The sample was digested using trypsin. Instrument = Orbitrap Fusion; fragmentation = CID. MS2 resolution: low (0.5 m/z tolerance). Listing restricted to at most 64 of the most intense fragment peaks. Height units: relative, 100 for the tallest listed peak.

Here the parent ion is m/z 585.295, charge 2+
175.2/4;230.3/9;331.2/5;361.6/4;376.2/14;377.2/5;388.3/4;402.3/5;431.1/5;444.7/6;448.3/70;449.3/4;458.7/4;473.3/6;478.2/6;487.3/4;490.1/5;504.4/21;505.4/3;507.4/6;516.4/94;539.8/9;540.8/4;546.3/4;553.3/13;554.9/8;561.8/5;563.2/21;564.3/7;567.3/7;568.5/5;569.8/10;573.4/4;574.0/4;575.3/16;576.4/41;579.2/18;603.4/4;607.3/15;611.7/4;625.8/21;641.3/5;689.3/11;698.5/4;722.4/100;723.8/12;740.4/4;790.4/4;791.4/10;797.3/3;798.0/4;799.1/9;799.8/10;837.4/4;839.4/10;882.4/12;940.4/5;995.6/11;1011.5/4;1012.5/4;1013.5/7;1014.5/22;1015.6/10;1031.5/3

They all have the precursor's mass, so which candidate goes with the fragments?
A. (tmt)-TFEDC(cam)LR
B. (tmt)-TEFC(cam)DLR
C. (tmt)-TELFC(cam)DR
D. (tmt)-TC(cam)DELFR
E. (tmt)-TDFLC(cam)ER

(A)

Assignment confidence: 0.99
Annotation:
  175.2 y(1)
  448.3 y(3)
  563.2 y(4)
  839.4 y(6)
  331.2 b(1)
  478.2 b(2)
  607.3 b(3)
  722.4 b(4)
  882.4 b(5)
  995.6 b(6)
  431.1 y(3)-NH3
  546.3 y(4)-NH3
  579.2 a(3)
  576.4 p-H2O++
  449.3 y(3) 13C
  564.3 y(4) 13C